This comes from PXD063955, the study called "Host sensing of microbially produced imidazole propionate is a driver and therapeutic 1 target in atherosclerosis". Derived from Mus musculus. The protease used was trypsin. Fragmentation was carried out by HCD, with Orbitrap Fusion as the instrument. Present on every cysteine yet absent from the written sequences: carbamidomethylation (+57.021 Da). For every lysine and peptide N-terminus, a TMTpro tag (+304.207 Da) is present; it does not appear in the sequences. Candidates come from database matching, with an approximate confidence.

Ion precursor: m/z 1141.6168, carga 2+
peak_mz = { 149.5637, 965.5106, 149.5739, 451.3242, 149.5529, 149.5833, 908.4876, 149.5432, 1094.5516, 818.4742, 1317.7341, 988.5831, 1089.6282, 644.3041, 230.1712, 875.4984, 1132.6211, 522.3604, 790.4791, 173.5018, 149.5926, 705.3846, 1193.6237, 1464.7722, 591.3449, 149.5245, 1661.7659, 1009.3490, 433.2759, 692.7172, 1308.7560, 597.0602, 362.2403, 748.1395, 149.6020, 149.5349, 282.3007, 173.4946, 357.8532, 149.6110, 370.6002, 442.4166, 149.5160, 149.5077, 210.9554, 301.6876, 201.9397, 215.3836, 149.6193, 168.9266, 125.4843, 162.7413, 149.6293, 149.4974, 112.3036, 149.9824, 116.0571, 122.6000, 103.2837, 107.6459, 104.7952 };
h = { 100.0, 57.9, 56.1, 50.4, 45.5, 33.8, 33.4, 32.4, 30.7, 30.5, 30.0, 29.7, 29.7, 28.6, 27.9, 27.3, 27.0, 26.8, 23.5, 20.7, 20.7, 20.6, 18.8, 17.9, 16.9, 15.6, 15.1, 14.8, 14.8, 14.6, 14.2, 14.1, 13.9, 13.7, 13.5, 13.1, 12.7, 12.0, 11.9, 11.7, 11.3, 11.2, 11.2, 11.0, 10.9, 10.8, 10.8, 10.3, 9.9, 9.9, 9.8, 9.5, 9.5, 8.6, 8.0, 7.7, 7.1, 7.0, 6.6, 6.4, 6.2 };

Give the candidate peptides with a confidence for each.
GAGTGGLGLTVEGPCEAK [near certain, 99%]

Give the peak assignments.
965.5106	y6
451.3242	y1
908.4876	y5
1094.5516	y7
818.4742	b7
1317.7341	b12
988.5831	b9
1089.6282	b10
875.4984	b8
1132.6211	precursor-H2O^2
522.3604	y2
790.4791	a7
705.3846	b6
1193.6237	y8
1464.7722	y11
591.3449	b4
433.2759	b2
362.2403	b1

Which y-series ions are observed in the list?
y1, y2, y5, y6, y7, y8 and y11.

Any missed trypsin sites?
No missed sites.

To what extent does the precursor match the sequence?
The computed m/z is 1141.6189; the error is therefore -1.9 ppm.